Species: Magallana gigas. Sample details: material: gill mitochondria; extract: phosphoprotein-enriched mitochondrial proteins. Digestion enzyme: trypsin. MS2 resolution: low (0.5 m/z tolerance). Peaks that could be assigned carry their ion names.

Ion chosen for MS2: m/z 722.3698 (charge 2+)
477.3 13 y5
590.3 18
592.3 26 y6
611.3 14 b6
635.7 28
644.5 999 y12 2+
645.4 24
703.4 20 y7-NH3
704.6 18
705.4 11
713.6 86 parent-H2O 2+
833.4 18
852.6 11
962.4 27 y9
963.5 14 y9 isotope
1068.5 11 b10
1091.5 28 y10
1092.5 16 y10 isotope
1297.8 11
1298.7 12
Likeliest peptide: GVPVEEIQDTSAAK (99%)
Theoretical neutral mass: 1442.7253 Da | Intensity explained: 89% | Backbone bonds with an ion: 7 of 13 | From protein: Sodium/potassium-transporting ATPase subunit alpha (CGI_10005591, K1R0L4) | Protein positions: 675-688 | Organism: Magallana gigas | Precursor neutral mass: 1442.725 Da